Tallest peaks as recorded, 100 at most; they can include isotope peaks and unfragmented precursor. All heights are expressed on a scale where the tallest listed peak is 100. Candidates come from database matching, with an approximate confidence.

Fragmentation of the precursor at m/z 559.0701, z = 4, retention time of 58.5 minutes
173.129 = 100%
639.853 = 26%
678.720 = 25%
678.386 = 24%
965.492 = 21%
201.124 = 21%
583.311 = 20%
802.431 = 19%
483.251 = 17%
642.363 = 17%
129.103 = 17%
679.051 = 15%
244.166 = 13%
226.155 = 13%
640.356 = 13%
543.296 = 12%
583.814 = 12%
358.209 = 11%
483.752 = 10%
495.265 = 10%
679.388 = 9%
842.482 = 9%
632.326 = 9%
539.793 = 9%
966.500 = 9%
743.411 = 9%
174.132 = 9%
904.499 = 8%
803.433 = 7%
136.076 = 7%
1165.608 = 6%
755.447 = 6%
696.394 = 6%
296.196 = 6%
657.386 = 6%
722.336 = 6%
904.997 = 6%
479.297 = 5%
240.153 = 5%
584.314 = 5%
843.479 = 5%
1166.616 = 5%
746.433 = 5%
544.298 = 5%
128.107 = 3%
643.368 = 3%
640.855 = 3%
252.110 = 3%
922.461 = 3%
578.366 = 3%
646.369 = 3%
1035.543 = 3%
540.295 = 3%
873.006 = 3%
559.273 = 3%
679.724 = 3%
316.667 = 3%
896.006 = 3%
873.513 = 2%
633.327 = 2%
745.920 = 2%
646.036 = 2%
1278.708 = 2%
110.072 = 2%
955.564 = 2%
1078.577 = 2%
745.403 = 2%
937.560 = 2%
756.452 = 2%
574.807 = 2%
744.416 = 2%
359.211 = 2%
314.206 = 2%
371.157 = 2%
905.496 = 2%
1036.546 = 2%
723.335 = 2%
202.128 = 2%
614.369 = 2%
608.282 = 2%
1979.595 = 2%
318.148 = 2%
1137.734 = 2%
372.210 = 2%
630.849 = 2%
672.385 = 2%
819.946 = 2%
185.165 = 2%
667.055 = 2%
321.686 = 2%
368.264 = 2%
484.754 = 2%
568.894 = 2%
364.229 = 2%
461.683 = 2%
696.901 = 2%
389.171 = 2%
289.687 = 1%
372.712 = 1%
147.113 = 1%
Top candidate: SLPKGIM(+15.99)VLLSIYGLHHNPK 99%
Mods: oxidation on M7
Formula: C103H169N27O26S
Calculated mass: 2232.2453 Da
Error: +2.7 ppm
Bond coverage: 16 of 19
Neutral mass: 2232.251 Da
Marked peaks: 110.072 -> imm H; 129.103 -> y1-H2O; 136.076 -> imm Y; 147.113 -> y1; 173.129 -> a2; 174.132 -> a2 M+1; 201.124 -> b2; 202.128 -> b2 M+1; 226.155 -> y2-H2O; 244.166 -> y2; 252.110 -> int(HN); 289.687 -> b6-H2O²⁺; 296.196 -> int(LLS-H2O); 314.206 -> int(LLS); 316.667 -> y5²⁺; 318.148 -> int(GIM(+15.99)); 358.209 -> y3; 359.211 -> y3 M+1; 372.210 -> b7²⁺; 372.712 -> b7²⁺ M+1; 389.171 -> int(HHN); 483.251 -> y8²⁺; 483.752 -> y8²⁺ M+1; 495.265 -> y4; 539.793 -> y9²⁺; 540.295 -> y9²⁺ M+1; 543.296 -> int(PKGIM(+15.99)); 544.298 -> int(PKGIM(+15.99)) M+1; 578.366 -> b6-H2O; 583.311 -> y10²⁺; 583.814 -> y10²⁺ M+1; 584.314 -> y10²⁺ M+2; 630.849 -> y11-H2O²⁺; 632.326 -> y5; 633.327 -> y5 M+1; 639.853 -> y11²⁺; 640.356 -> y11²⁺ M+1; 640.855 -> y11²⁺ M+2; 642.363 -> int(PKGIM(+15.99)V); 643.368 -> int(PKGIM(+15.99)V) M+1; 646.036 -> y17³⁺; 646.369 -> y17³⁺ M+1; 678.386 -> y18³⁺; 678.720 -> y18³⁺ M+1; 679.051 -> y18³⁺ M+2; 679.388 -> y18³⁺ M+3; 696.394 -> y12²⁺; 696.901 -> y12²⁺ M+1; 743.411 -> b7; 744.416 -> b7 M+1; 745.403 -> y6; 745.920 -> y13²⁺; 802.431 -> y7; 803.433 -> y7 M+1; 842.482 -> b8; 843.479 -> b8 M+1; 904.499 -> y16²⁺; 904.997 -> y16²⁺ M+1; 905.496 -> y16²⁺ M+2; 937.560 -> b9-H2O; 955.564 -> b9; 965.492 -> y8; 966.500 -> y8 M+1; 1078.577 -> y9; 1165.608 -> y10; 1166.616 -> y10 M+1; 1278.708 -> y11

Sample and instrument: Organism: Homo sapiens. Peptides were produced with trypsin as the protease. How were the ions fragmented? By HCD.